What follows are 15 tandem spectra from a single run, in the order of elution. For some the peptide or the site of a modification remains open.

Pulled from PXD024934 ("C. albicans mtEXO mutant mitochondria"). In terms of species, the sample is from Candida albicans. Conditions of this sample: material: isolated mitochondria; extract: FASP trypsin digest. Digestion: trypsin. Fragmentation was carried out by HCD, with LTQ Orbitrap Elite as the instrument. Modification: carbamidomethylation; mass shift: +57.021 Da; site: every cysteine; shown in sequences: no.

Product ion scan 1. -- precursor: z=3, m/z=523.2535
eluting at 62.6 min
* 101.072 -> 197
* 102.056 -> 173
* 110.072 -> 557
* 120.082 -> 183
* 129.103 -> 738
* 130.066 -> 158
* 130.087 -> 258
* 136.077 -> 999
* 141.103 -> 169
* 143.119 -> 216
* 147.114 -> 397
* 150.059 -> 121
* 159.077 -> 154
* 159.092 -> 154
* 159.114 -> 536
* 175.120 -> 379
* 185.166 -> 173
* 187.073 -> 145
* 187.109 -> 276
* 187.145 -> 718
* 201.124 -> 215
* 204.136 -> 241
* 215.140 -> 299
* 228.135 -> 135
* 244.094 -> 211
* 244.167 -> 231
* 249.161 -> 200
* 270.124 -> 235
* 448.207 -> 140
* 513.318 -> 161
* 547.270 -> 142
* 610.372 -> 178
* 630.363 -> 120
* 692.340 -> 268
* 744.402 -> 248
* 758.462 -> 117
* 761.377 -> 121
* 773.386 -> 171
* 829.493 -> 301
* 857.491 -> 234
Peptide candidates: no reliable match

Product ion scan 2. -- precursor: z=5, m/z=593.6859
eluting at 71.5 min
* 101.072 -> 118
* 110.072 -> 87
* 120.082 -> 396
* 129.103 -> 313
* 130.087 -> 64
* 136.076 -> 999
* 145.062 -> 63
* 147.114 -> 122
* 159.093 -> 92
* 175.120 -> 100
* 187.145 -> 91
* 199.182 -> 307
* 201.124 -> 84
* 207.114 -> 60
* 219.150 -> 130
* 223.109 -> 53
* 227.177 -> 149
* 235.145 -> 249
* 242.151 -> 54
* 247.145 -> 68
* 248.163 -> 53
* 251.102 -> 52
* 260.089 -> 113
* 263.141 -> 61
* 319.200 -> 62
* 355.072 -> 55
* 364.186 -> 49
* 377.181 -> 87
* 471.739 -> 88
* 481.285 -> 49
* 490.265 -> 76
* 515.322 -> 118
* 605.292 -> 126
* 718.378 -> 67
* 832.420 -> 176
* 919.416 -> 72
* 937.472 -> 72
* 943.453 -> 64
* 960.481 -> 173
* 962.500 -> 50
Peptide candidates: {"VYSGDYVTIKPAHCMSHDNSWPVATK as its M+1 isotope": "60%"}
Identified fragments: immonium H 110.072; y1-H2O 129.103; y1-NH3 130.087; immonium Y 136.076; y1 147.114; immonium W 159.093; y4-NH3²⁺ 201.124; a2 235.145; y2 248.163; internal-SGD 260.089; b2 263.141; y3 319.200; y5 515.322; y16²⁺ 919.416

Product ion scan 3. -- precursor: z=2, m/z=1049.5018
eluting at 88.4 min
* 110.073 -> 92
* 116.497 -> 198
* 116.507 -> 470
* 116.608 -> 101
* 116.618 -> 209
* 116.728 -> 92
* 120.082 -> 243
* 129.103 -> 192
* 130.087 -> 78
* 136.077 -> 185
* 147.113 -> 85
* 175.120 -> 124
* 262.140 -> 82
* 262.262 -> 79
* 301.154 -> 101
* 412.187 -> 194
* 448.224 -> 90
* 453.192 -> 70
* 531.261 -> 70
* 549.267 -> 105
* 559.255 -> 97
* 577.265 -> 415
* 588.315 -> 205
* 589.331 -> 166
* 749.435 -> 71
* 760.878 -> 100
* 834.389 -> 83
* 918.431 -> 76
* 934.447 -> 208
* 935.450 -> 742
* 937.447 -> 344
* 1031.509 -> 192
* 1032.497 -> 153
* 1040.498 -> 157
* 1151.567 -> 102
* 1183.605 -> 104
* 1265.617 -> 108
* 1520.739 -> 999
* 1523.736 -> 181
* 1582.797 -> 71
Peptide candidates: {"KGDFEPGTNTISFDNELGR as its M+1 isotope": "90%"}
Modified residues: none
Matched intensity: 43%
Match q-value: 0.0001
Protein match: ATPase synthesis protein 25, mitochondrial (ATP25, Q59UH7)
Identified fragments: immonium F 120.082; y1 175.120; b3 301.154; b4 448.224; a5 549.267; b5-H2O 559.255; b5 577.265; y5 588.315; y14²⁺ 760.878; y8 937.447; parent-NH3²⁺ 1040.498; y10 1151.567; y11 1265.617; y14 1520.739

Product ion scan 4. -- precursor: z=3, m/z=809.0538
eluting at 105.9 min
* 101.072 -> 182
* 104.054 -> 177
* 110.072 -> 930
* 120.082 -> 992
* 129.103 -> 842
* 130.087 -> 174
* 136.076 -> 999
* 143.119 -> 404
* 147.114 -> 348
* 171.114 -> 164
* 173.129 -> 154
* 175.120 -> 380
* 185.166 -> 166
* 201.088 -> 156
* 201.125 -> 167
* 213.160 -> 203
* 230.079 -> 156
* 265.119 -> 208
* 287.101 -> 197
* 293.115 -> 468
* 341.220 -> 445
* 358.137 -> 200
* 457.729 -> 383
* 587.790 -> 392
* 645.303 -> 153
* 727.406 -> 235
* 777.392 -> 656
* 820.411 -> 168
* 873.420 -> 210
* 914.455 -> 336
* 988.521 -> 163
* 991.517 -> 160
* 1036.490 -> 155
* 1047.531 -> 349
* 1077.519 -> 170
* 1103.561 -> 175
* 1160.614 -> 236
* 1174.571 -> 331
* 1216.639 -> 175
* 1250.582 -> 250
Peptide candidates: {"KLDCQLDYVDPYHSIESWR as its M+1 isotope": "90%"}
Modified residues: only the fixed ones
Matched intensity: 46%
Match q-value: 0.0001
Protein match: Serine hydrolase (CAALFM_C307700WA, Q5ADX4)
Identified fragments: immonium Q 101.072; immonium H 110.072; immonium Y 136.076; internal-SI-CO 173.129; y1 175.120; internal-SI 201.125; y7²⁺ 457.729; y9²⁺ 587.790; b5 645.303; y6 777.392; b7 873.420; y7 914.455; b8 1036.490; y8 1077.519; y9 1174.571; b10 1250.582

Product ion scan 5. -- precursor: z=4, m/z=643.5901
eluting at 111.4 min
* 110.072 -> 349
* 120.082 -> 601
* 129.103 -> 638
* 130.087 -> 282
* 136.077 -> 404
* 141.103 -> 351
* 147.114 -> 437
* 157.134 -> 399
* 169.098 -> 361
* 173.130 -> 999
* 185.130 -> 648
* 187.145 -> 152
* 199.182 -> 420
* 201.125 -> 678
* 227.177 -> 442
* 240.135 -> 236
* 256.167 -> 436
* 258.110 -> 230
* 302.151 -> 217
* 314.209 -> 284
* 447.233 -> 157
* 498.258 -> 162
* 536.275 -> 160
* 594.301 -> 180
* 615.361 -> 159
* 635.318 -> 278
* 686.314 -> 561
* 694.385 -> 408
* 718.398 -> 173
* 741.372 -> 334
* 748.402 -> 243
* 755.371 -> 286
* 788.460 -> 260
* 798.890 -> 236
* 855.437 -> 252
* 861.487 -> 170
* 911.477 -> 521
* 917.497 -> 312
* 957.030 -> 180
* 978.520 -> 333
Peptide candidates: {"ERGDIDPNRDLIDSLLIHSTYK as its M+1 isotope": "90%"}
Modified residues: none
Matched intensity: 33%
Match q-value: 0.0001
Protein match: Lanosterol 14-alpha demethylase (ERG11, P10613)
Identified fragments: immonium H 110.072; y1-H2O 129.103; y1-NH3 130.087; immonium Y 136.077; y1 147.114; internal-SLL 314.209; y4 498.258; y5 635.318; b6 686.314; y6 748.402; b13²⁺ 755.371; b14²⁺ 798.890; b15²⁺ 855.437; y7 861.487

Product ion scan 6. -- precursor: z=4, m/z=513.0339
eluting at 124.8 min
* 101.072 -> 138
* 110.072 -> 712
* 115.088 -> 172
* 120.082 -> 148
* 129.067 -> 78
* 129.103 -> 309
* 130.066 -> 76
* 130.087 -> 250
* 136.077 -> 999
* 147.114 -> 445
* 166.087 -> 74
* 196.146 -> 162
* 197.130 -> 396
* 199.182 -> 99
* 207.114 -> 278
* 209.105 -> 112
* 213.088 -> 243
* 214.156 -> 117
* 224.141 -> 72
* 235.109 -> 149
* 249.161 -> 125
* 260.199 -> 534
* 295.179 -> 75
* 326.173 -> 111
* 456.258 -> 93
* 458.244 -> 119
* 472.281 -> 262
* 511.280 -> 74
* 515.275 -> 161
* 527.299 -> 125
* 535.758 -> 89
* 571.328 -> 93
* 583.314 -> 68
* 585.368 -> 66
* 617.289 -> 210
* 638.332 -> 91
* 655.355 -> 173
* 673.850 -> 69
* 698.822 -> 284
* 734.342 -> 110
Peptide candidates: {"QLAYLIAHEWTHLPDIK as its M+1 isotope": "90%"}
Modified residues: none
Matched intensity: 67%
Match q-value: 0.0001
Protein match: ATP synthase complex assembly protein (CAALFM_C102290CA, A0A1D8PCP8)
Identified fragments: a1 101.072; immonium H 110.072; y1-H2O 129.103; y1-NH3 130.087; immonium Y 136.077; y1 147.114; internal-AY-CO 207.114; internal-AH 209.105; internal-PD 213.088; a2 214.156; b2-H2O 224.141; internal-AY 235.109; y2 260.199; b3-H2O 295.179; internal-LPD 326.173; b4-H2O 458.244; y4 472.281; b9-H2O²⁺ 511.280; b5-H2O 571.328; y5 585.368; y10²⁺ 638.332; y11²⁺ 673.850

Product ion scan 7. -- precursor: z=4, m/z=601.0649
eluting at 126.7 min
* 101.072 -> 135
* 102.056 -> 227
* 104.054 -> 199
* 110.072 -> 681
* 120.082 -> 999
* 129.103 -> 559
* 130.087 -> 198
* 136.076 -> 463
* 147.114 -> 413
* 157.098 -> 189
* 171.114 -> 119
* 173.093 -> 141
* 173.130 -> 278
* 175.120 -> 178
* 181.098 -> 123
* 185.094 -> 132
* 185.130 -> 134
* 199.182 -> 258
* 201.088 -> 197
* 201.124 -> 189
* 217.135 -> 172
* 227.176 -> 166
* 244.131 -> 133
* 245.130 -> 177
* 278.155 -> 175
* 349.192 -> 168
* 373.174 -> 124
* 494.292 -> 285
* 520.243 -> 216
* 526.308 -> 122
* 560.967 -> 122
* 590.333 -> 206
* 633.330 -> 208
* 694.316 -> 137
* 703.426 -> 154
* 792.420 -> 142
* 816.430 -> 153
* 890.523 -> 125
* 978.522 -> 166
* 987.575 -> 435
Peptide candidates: {"DKEFLSPSDSGLHPPFLAIAMK as its M+1 isotope": "99%"}
Modified residues: none
Matched intensity: 74%
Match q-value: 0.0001
Protein match: Lon protease homolog, mitochondrial (PIM1, Q5A6N1)
Identified fragments: immonium E 102.056; immonium M 104.054; immonium H 110.072; immonium F 120.082; y1-H2O 129.103; y1-NH3 130.087; y1 147.114; internal-SP-CO 157.098; internal-GL 171.114; internal-LS-CO 173.130; internal-SP 185.094; internal-LA 185.130; internal-LS 201.124; internal-PF-CO 217.135; b2 244.131; internal-PF 245.130; y2 278.155; y3 349.192; b3 373.174; y9²⁺ 494.292; b4 520.243; internal-PPFLA 526.308; y16³⁺ 560.967; b5 633.330; y15²⁺ 792.420; y8 890.523; y9 987.575

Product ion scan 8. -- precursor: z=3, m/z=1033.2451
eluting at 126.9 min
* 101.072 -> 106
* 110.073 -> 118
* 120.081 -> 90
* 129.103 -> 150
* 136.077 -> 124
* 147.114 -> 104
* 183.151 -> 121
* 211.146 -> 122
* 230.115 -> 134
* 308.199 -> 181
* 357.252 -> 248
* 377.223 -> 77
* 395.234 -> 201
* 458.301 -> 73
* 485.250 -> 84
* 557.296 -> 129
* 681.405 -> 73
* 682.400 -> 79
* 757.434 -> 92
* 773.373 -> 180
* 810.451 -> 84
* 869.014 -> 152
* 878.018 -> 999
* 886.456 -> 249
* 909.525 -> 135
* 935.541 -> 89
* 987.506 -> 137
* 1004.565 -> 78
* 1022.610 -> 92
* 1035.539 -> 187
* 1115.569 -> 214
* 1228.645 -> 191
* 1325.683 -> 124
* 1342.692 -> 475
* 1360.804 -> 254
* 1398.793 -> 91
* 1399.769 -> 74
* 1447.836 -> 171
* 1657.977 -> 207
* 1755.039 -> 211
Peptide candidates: {"KAEEVSEITQLNPPISPLQIVQSHTPLK as its M+1 isotope": "99%"}
Modified residues: none
Matched intensity: 82%
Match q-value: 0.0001
Protein match: Phosphatidyl synthase (CAALFM_C105160CA, A0A1D8PDH0)
Identified fragments: immonium Q 101.072; immonium H 110.073; y1-H2O 129.103; y1 147.114; internal-PI-CO 183.151; internal-PI 211.146; internal-TQ 230.115; internal-PPI 308.199; y3 357.252; internal-PPIS 395.234; y4 458.301; b9-H2O²⁺ 485.250; b5 557.296; b7 773.373; y7 810.451; y16-H2O²⁺ 869.014; y16²⁺ 878.018; b8 886.456; y8 909.525; b9 987.506; y9 1022.610; b10 1115.569; b11 1228.645; b12 1342.692; y12 1360.804; y13 1447.836; y15 1657.977; y16 1755.039

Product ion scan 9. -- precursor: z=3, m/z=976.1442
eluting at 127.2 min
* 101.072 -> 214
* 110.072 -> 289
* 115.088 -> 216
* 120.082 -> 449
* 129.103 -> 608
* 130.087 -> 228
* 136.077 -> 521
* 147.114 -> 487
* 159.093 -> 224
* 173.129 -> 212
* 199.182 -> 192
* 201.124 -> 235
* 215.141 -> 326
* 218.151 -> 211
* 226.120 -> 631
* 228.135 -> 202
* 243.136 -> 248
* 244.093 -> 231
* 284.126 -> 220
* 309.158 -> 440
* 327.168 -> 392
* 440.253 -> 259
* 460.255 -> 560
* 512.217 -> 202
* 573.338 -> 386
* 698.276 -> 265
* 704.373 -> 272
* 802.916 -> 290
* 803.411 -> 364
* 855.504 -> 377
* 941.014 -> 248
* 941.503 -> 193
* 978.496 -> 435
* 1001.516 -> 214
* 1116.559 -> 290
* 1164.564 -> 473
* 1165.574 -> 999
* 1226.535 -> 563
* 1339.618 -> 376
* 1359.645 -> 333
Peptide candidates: {"LSVNDPNANDADILINEDGEEIINQAK as its M+2 isotope": "80%", "LSVNDPNANDADILIN[+0.9840]EDGEEIINQAK as its M+1 isotope": "5%"}
Protein match: Phosphatidyl synthase (SRG1, A0A1D8PNE5)
Identified fragments (best match): immonium Q 101.072; y1-H2O 129.103; y1-NH3 130.087; y1 147.114; a2 173.129; b2 201.124; y2 218.151; y4 460.255; y5 573.338; y10 1116.559; b12 1226.535; b13 1339.618; y12 1359.645

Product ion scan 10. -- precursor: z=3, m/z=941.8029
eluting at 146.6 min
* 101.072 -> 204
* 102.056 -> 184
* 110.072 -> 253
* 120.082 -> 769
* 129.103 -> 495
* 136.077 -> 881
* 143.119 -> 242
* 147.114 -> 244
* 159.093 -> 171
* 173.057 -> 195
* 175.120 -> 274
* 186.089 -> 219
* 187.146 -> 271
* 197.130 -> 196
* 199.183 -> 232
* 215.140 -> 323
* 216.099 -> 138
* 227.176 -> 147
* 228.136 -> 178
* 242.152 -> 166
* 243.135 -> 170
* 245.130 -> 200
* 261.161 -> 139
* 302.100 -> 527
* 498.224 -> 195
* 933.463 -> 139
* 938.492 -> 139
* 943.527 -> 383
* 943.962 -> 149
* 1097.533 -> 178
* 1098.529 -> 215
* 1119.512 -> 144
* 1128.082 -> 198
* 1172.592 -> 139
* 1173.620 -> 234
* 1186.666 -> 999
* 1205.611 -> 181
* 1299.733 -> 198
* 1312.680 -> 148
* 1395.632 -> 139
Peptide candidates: {"DGEITISQTGAILQYLADNYDKEHK as its M+1 isotope": "90%"}
Modified residues: none
Matched intensity: 33%
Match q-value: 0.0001
Protein match: Gst2p (GST2, Q5AFB4)
Identified fragments: immonium Q 101.072; immonium E 102.056; immonium H 110.072; y1-H2O 129.103; immonium Y 136.077; y1 147.114; b2 173.057; internal-GAI 242.152; b3 302.100; b5-H2O 498.224; y9 1119.512

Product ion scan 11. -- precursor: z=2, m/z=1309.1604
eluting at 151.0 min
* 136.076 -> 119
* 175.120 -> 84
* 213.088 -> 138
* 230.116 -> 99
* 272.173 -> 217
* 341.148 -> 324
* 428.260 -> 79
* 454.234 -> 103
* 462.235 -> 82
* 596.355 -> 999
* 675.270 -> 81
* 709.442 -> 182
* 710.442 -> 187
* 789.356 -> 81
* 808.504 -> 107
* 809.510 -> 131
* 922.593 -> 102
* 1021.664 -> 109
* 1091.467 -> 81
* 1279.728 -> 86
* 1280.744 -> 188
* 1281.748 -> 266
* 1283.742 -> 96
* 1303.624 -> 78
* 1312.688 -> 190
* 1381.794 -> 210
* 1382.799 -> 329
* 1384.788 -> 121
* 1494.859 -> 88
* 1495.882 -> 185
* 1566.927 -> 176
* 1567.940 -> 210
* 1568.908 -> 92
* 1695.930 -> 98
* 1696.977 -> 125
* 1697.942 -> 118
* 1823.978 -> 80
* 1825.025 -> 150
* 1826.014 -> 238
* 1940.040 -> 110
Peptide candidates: {"VPDPDYSSMVVLPTEPAEIIWEK as its M+2 isotope": "60%"}
Identified fragments: immonium Y 136.076; y3 462.235; b10 1091.467; b12 1303.624; y11 1312.688; y16-H2O 1823.978

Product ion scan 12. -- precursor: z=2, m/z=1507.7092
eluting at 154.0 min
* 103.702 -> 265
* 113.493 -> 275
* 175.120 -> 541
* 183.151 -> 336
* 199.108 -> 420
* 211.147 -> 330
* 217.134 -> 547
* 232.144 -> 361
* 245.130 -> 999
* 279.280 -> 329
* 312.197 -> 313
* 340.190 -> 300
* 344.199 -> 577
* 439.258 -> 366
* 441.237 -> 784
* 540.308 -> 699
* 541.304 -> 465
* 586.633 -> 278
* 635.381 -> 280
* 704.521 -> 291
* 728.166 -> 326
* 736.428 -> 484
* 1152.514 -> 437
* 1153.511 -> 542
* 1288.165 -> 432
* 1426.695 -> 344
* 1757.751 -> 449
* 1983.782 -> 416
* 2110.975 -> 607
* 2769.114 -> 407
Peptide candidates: {"TPIEVLTIFNETEQ[+0.9840]ECDTAFSGEQVR": "30%", "TPIEVLTIFNETEQECDTAFSGEQ[+0.9840]VR": "20%"}
Identified fragments (best match): y1 175.120; b2 199.108; b3 312.197; internal-PIE 340.190; internal-PIEV 439.258; b4 441.237; b5 540.308; b6-H2O 635.381; b7-H2O 736.428; y15 1757.751; y17-NH3 1983.782

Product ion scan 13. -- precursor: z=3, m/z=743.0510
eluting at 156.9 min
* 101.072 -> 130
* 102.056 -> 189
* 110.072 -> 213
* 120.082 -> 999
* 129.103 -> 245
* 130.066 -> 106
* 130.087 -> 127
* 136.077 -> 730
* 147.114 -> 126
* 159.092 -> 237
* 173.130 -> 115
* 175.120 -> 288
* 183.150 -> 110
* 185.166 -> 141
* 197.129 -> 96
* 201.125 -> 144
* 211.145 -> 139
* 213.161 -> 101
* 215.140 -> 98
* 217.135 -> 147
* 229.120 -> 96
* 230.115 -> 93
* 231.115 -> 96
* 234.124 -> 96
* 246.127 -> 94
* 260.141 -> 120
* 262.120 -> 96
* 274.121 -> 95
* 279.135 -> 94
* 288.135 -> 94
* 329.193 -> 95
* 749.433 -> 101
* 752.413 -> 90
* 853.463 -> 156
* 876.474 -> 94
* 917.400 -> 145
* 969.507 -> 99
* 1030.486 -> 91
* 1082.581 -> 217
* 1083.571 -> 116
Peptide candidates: {"VPFESNENLITQTALYVMR as its M+2 isotope": "90%"}
Modified residues: none
Matched intensity: 51%
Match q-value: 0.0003
Protein match: Homoserine kinase (THR1, Q92209)
Identified fragments: immonium Q 101.072; immonium E 102.056; immonium F 120.082; immonium Y 136.077; y1 175.120; b2 197.129; internal-IT 215.140; internal-TQ 230.115; internal-VM 231.115; y6 752.413; y7 853.463; b8 917.400; b9 1030.486; y9 1082.581

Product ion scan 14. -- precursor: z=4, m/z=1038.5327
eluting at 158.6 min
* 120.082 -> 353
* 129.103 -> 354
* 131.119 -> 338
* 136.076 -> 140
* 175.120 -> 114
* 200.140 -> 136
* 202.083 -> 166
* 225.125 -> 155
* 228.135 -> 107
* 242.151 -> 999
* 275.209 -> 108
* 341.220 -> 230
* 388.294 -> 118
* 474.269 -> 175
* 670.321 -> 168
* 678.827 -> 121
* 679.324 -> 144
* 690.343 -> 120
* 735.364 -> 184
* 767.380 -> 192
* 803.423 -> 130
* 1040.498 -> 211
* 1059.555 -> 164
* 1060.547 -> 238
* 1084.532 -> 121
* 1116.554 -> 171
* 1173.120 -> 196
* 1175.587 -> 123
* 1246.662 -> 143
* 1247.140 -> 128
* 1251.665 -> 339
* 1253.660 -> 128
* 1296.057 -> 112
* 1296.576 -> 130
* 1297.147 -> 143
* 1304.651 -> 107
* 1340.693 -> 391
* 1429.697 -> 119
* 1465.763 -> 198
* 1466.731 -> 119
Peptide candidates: {"LQVADNKDEAASNISTFLNSSIVEHDVPVEFFEDLKK as its M+2 isotope": "90%"}
Modified residues: none
Matched intensity: 67%
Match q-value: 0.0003
Protein match: Elongation factor 3 (CEF3, P25997)
Identified fragments: immonium F 120.082; y1-H2O 129.103; internal-QV-CO 200.140; internal-SN 202.083; b2-NH3 225.125; internal-QV 228.135; b2 242.151; y2 275.209; b3 341.220; y3 388.294; b13-NH3²⁺ 670.321; b13²⁺ 678.827; b13²⁺ M+1 679.324; b14²⁺ 735.364; y18²⁺ 1059.555; b10 1084.532; y19²⁺ 1116.554; y20²⁺ 1173.120; y21²⁺ 1246.662; y10 1251.665; y22²⁺ 1297.147; y23²⁺ 1340.693; y12 1465.763

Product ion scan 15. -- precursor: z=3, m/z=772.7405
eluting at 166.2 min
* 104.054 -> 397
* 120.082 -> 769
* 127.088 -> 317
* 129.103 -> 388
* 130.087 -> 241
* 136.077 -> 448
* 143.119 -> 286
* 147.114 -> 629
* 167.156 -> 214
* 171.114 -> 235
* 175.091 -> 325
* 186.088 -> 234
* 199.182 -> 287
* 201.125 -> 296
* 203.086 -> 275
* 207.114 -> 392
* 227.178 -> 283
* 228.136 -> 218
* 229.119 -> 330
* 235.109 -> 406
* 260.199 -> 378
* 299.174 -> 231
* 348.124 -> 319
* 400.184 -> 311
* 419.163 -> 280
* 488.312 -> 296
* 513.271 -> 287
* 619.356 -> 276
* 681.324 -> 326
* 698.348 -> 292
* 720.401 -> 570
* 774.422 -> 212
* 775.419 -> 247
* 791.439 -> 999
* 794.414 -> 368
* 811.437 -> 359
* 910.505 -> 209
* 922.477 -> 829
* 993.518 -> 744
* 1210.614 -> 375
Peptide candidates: {"LDGNIANIVN[+0.9840]GAGLAMATMDIIK": "90%"}
Modified residues: deamidation on N10
Matched intensity: 80%
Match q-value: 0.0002
Protein match: Succinate--CoA ligase [ADP-forming] subunit beta, mitochondrial (LSC2, A0A1D8PTB5)
Identified fragments: immonium M 104.054; y1-H2O 129.103; y1-NH3 130.087; internal-GL-CO 143.119; y1 147.114; internal-GL 171.114; internal-AM-CO 175.091; internal-AN 186.088; internal-II-CO 199.182; a2 201.125; internal-AM 203.086; internal-II 227.178; internal-NI 228.136; b2 229.119; y2 260.199; internal-NIA 299.174; internal-TMD 348.124; b4 400.184; internal-ATMD 419.163; y4 488.312; b5 513.271; y5 619.356; b7-NH3 681.324; b7 698.348; y6 720.401; y7 791.439; b8-NH3 794.414; b8 811.437; b9 910.505; y8 922.477; y9 993.518; b13 1210.614